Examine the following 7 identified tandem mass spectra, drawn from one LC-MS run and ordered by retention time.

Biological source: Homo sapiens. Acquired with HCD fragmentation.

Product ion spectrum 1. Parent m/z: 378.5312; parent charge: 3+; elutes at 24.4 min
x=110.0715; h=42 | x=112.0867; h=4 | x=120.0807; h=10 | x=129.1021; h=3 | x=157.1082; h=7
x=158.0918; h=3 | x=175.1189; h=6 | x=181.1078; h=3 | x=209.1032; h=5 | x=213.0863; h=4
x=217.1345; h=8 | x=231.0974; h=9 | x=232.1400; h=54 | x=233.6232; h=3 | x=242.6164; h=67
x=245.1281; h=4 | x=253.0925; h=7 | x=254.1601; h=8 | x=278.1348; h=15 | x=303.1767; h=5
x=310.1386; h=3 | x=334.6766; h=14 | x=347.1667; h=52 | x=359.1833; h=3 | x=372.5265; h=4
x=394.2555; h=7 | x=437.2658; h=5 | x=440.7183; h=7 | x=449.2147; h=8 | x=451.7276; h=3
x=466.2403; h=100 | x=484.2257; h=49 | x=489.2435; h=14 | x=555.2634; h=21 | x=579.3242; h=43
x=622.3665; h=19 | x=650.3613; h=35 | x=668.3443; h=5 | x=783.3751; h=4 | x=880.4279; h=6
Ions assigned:
y1+ +R: 175.1189
y2+ +G: 232.1400
y3+ +D: 347.1667
y4+ +H: 484.2257
y4++: 242.6164
y5+ +A: 555.2634
y5++: 278.1348
y6+ +L: 668.3443
y6++: 334.6766
y7+ +D: 783.3751
y8+ +P: 880.4279
y8++: 440.7183
y9++ +P: 489.2435
b2+ +RP: 254.1601
b4+ +PD: 466.2403
b4++: 233.6232
b5+ +L: 579.3242
b6+ +A: 650.3613
b8++ +HD: 451.7276
y1-H2O+: 157.1082
y1-NH3+: 158.0918
b4-NH3+: 449.2147
a6+: 622.3665
p-H2O+++: 372.5265
internal AH-CO: 181.1078
internal AH: 209.1032
internal PD: 213.0863
internal HD: 253.0925
internal PPD: 310.1386
Imm-H: 110.0715
Imm-R-NH3: 112.0867
Call: RPPDLAHDGR [0.99]
Formula: C47H76N18O15 | Bond coverage: 9 of 9 | Neutral mass: 1132.572 Da

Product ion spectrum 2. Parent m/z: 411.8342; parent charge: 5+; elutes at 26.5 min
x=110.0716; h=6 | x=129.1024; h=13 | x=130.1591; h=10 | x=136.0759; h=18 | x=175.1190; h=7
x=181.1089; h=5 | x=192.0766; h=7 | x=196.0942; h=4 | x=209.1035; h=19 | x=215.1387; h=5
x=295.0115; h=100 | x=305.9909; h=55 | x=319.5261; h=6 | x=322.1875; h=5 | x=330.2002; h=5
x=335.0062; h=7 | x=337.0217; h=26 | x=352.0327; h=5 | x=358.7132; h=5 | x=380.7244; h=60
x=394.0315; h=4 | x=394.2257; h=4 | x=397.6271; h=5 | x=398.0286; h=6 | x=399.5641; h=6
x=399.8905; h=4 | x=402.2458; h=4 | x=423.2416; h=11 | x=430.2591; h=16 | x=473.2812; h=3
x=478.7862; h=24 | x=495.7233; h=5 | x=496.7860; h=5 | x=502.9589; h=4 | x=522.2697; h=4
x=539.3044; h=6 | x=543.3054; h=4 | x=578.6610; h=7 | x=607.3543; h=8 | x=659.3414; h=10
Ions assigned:
y1+ +R: 175.1190
y3+ +QV: 402.2458
y5++ +TR: 330.2002
y6++ +T: 380.7244
y7++ +V: 430.2591
y8++ +P: 478.7862
y8+++: 319.5261
y9++ +E: 543.3054
y10++ +K: 607.3543
y14+++: 578.6610
y16^5 +HL: 397.6271
b2+ +AH: 209.1035
b3+ +L: 322.1875
a2+: 181.1089
internal LT: 215.1387
Imm-H: 110.0716
Imm-Y: 136.0759
Call: AHLTQYKKEPVTTRQVR [0.99]
Formula: C90H151N29O26 | Bond coverage: 11 of 16 | Neutral mass: 2054.135 Da

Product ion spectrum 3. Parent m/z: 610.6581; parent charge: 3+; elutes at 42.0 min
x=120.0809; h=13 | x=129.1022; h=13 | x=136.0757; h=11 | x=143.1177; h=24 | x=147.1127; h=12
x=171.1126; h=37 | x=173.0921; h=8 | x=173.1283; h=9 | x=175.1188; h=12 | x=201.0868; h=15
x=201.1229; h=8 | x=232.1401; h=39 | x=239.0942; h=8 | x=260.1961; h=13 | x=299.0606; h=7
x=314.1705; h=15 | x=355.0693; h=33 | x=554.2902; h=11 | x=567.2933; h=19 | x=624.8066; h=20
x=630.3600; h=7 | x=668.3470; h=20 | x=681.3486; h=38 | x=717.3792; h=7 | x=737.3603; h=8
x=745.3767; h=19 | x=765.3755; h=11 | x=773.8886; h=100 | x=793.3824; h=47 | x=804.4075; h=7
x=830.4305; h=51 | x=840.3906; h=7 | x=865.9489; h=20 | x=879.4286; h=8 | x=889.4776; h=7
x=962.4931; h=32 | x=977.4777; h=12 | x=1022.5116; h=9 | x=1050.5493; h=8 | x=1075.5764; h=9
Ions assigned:
y1+ +R: 175.1188
y2+ +G: 232.1401
y6+: 668.3470
y9+ +PPD: 977.4777
y10++ +R: 567.2933
y11++ +D: 624.8066
y12++ +L: 681.3486
y13++ +Q: 745.3767
y14++ +G: 773.8886
y15++ +L: 830.4305
y16++ +A: 865.9489
b2+ +VA: 171.1126
a2+: 143.1177
Call: VALGQLDRPPDLAHDGR [0.99]
Formula: C78H128N26O25 | Bond coverage: 11 of 16 | Neutral mass: 1828.952 Da

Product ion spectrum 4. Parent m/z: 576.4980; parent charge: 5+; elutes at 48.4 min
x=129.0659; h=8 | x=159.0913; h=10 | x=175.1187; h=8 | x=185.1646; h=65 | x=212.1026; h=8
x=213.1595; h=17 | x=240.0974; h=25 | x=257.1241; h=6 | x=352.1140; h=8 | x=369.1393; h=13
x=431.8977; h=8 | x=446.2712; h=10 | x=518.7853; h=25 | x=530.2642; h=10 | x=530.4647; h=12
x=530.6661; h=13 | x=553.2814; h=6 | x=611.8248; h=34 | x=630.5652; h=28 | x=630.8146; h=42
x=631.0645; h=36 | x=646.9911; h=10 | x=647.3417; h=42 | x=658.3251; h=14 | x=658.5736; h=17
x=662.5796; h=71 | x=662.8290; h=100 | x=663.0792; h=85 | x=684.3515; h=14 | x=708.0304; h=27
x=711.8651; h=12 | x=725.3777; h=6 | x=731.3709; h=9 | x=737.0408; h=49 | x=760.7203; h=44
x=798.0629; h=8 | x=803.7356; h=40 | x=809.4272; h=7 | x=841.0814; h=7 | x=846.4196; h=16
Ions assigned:
y1+ +R: 175.1187
y4+ +SLA: 446.2712
y7+ +PHE: 809.4272
y9++ +AR: 518.7853
y10++ +W: 611.8248
y11++ +A: 647.3417
y11+++: 431.8977
y12++ +E: 711.8651
y17+++: 684.3515
y18+++ +A: 708.0304
y19+++ +S: 737.0408
y20+++ +A: 760.7203
y21+++ +E: 803.7356
y22+++ +Q: 846.4196
b2+ +VI: 213.1595
a2+: 185.1646
internal QQ: 257.1241
Imm-W: 159.0913
Call: VIQQEASALREETEAWARPHESLAR via the M+1 peak [0.90]
Formula: C123H197N39O41 | Bond coverage: 14 of 24 | Neutral mass: 2877.454 Da (M+1 peak)

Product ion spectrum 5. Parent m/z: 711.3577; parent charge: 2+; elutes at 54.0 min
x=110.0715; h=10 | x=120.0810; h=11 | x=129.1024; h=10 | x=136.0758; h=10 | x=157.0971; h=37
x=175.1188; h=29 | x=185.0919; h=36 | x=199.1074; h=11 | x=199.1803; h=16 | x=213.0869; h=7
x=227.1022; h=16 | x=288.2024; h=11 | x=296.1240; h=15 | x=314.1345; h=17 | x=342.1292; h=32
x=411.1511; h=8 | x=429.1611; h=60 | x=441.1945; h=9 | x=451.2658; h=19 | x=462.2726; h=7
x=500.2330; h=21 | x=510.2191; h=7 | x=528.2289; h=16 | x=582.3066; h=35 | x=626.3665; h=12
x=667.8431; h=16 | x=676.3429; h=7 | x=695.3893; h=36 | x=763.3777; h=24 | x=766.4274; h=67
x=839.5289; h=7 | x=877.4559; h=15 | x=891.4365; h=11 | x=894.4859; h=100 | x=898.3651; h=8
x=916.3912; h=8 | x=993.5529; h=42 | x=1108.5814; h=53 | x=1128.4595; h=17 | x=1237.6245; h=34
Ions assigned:
y1+ +R: 175.1188
y2+ +L: 288.2024
y3+ +Y: 451.2658
y4+ +M: 582.3066
y5+ +L: 695.3893
y6+ +A: 766.4274
y7+ +Q: 894.4859
y8+ +V: 993.5529
y9+ +D: 1108.5814
y10+ +E: 1237.6245
y11++ +P: 667.8431
b2+ +SP: 185.0919
b3+ +E: 314.1345
b4+ +D: 429.1611
b5+ +V: 528.2289
y7-NH3+: 877.4559
b3-H2O+: 296.1240
b4-H2O+: 411.1511
b5-H2O+: 510.2191
a2+: 157.0971
a5+: 500.2330
internal PE-CO: 199.1074
internal PE: 227.1022
internal PED: 342.1292
internal PEDV: 441.1945
Imm-Y: 136.0758
Call: SPEDVQALMYLR [0.99]
Formula: C62H100N16O20S | Bond coverage: 11 of 11 | Neutral mass: 1420.701 Da

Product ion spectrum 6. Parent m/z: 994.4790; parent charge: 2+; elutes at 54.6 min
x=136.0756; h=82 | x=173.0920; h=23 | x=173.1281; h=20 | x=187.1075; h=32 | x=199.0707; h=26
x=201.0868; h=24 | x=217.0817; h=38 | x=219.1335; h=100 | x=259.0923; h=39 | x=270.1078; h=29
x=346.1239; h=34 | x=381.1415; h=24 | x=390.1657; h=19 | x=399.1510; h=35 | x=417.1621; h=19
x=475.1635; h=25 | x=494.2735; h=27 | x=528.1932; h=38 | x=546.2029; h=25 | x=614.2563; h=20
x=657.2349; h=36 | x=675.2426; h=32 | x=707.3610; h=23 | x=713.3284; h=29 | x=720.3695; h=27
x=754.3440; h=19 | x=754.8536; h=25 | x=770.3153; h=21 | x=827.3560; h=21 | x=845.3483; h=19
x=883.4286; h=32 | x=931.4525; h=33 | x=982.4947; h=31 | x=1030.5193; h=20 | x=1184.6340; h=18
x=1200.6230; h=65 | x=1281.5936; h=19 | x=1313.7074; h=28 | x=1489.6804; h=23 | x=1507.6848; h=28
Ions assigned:
y2+ +SL: 219.1335
y6+: 707.3610
y8+ +HS: 931.4525
y9+ +V: 1030.5193
y11+ +GL: 1200.6230
y12+ +L: 1313.7074
b2+ +EA: 201.0868
b4+ +SE: 417.1621
b5+ +E: 546.2029
b6+ +E: 675.2426
b8+ +LG: 845.3483
b12+: 1281.5936
b14+ +PE: 1507.6848
b14++: 754.3440
b3-H2O+: 270.1078
b4-H2O+: 399.1510
b5-H2O+: 528.1932
b6-H2O+: 657.2349
b7-H2O+: 770.3153
b14-H2O+: 1489.6804
a2+: 173.0920
internal VS: 187.1075
internal SE-H2O: 199.0707
internal SE: 217.0817
internal EE: 259.0923
internal SEE: 346.1239
internal PEY: 390.1657
internal SEEE: 475.1635
Imm-Y: 136.0756
Call: EASEEELGLVHSPEYVSL [0.99]
Formula: C87H134N20O33 | Bond coverage: 11 of 17 | Neutral mass: 1986.943 Da

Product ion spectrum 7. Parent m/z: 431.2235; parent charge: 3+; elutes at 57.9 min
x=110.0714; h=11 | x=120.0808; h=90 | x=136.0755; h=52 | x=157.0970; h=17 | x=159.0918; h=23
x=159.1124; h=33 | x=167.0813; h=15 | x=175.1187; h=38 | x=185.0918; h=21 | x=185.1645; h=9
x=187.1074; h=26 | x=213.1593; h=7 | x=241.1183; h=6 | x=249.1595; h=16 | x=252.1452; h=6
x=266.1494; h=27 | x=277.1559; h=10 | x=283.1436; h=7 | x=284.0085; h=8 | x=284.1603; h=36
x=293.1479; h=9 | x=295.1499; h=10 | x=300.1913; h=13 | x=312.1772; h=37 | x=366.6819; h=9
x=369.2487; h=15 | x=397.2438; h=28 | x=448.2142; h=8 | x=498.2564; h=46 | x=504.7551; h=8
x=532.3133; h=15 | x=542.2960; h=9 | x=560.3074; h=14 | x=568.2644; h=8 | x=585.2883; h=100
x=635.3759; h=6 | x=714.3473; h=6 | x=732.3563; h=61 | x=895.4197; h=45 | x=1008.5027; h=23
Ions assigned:
y1+ +R: 175.1187
y2+ +H: 312.1772
y3+ +W: 498.2564
y4+ +S: 585.2883
y4++: 293.1479
y5+ +F: 732.3563
y5++: 366.6819
y6+ +Y: 895.4197
y6++: 448.2142
y7+ +L: 1008.5027
y7++: 504.7551
b2+ +PS: 185.0918
b3+ +V: 284.1603
b4+ +L: 397.2438
b5+ +Y: 560.3074
y2-NH3+: 295.1499
y3-NH3++: 241.1183
y4-NH3+: 568.2644
y5-H2O+: 714.3473
b2-H2O+: 167.0813
b3-H2O+: 266.1494
b5-H2O+: 542.2960
a2+: 157.0970
a4+: 369.2487
a5+: 532.3133
internal SV-CO: 159.1124
internal VL-CO: 185.1645
internal SV: 187.1074
internal VL: 213.1593
internal LY-CO: 249.1595
internal LY: 277.1559
internal SVL: 300.1913
Imm-H: 110.0714
Imm-F: 120.0808
Imm-Y: 136.0755
Imm-W: 159.0918
Call: PSVLYFSWHR [0.99]
Formula: C63H86N16O14 | Bond coverage: 8 of 9 | Neutral mass: 1290.649 Da